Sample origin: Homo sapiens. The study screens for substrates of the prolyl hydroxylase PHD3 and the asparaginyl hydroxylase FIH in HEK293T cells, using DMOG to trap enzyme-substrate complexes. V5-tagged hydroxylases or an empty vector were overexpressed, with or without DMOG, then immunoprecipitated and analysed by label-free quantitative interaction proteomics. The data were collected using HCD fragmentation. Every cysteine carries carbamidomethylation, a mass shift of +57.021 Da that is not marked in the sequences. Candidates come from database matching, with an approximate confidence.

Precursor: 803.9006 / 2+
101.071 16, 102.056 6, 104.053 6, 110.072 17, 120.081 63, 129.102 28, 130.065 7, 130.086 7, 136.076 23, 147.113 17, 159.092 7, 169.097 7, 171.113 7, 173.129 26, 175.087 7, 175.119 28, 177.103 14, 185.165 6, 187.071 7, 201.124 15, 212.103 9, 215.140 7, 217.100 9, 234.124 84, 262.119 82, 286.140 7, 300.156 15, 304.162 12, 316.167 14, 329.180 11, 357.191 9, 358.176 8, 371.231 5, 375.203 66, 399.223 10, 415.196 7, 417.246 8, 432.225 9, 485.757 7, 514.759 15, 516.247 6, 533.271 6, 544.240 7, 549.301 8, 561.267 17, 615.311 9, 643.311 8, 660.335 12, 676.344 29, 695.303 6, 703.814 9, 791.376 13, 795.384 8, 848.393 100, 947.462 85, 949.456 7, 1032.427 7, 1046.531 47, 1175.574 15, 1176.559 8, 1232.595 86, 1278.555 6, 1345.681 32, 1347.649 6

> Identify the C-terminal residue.
R (arginine).

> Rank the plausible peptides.
NFLGEVVGDCVLER
Posterior probability: 0.99

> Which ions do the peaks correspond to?
y1 175.119, y2 304.162, y3 417.246, y5 676.344, y6 791.376, y7 848.393, y8 947.462, y9 1046.531, y10 1175.574, y11 1232.595, y12 1345.681, b2 262.119, b3 375.203, b4 432.225, b5 561.267, b6 660.335, y9-H2O^2+ 514.759, b3-H2O 357.191, b3-NH3 358.176, b4-NH3 415.196, b5-NH3 544.240, b6-NH3 643.311, a2 234.124, a5 533.271, precursor-NH3^2+ 795.384, int LG 171.113, int GE 187.071, int GEV 286.140, int LGE 300.156, int LGEV 399.223, Imm-E 102.056, Imm-F 120.081

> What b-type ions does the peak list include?
b2, b3, b4, b5 and b6.

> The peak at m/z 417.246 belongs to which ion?
The signal at m/z 417.246 is annotated y3: the last 3 residues (LER), charge 1+.